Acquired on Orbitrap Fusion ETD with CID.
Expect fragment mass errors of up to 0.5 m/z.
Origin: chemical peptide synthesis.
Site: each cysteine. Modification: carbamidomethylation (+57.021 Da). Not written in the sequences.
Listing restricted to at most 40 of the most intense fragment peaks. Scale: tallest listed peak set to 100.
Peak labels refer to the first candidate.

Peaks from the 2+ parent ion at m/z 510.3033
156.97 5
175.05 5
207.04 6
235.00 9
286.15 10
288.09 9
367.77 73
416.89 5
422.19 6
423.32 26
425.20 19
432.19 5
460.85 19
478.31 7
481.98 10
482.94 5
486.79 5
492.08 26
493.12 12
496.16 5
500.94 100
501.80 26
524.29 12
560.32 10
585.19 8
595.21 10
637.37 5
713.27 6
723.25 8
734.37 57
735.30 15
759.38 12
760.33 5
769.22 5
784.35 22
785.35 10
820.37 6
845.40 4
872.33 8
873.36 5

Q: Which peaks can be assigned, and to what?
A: 175.05 = y(1) +R; 288.09 = y(2) +I; 425.20 = y(3) +H; 524.29 = y(4) +V; 637.37 = y(5) +L; 734.37 = y(6) +P; 367.77 = y(6)^2+; 432.19 = y(7)^2+ +E; 460.85 = y(8)^2+ +G; 286.15 = b(3) +VGE; 496.16 = b(5) +PL; 595.21 = b(6) +V; 478.31 = b(5)-H2O; 423.32 = b(8)^2+ or y(7)-H2O^2+; 500.94 = precursor-H2O^2+; 735.30 = y(6) 13C

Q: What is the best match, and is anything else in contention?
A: VGEPLVHIR
Conf.: 99%

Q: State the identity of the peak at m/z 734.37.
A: At m/z 734.37 the ion is y(6), which denotes the last 6 residues (PLVHIR), charge 1+.